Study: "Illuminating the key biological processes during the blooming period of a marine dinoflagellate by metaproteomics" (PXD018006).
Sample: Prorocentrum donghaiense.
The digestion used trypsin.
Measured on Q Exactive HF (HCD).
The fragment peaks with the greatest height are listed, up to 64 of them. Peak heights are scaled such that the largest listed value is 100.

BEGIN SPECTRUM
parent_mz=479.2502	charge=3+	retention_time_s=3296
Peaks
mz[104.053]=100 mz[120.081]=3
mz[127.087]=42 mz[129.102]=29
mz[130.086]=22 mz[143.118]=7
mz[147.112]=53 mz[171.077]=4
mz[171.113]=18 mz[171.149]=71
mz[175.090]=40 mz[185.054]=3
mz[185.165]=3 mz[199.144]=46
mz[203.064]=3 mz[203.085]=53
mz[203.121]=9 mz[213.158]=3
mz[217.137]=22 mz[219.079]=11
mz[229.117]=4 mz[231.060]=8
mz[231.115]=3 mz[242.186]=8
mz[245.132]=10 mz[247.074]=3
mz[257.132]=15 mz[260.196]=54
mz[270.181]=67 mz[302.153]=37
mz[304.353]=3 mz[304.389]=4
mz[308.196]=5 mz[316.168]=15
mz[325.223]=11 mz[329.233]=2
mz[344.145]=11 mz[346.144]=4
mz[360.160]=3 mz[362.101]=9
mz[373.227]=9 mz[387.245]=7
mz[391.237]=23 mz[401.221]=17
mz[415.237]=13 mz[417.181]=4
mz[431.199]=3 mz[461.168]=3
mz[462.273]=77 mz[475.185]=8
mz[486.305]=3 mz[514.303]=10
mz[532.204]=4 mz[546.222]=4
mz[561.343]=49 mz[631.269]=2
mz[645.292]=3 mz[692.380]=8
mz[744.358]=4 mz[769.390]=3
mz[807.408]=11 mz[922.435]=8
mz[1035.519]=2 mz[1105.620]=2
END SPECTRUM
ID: VVAMIDDMVAMLK
Posterior probability: 99%
Modified residues: none
Chemical formula: C62H110N14O18S3
Monoisotopic mass: 1434.7285 Da
Mass error: +0.2 ppm
Matched intensity: 88%
Order not shown by the fragments: none
Interpreted peaks: immonium M 104.053, y1-H2O 129.102, y1-NH3 130.086, int VA-CO 143.118, y1 147.112, int VA 171.113, a2 171.149, int AM-CO 175.090, b2 199.144, int DD-CO 203.064, int AM 203.085, int MV-CO 203.121, int MI-CO 217.137, int DM-CO 219.079, int ID 229.117, int DD 231.060, int MV 231.115, a3 242.186, int MI 245.132, int DM 247.074, y2 260.196, b3 270.181, int VAM 302.153, int AMI 316.168, int IDD 344.145, int DMV 346.144, int MID 360.160, int DDM 362.101, y3-H2O 373.227, y3 391.237, b4 401.221, int VAMI 415.237, int DMVA 417.181, int DDMV 461.168, y4 462.273, int MIDD 475.185, b5 514.303, y5 561.343, y6 692.380, b7 744.358, y7 807.408, y8 922.435, y9 1035.519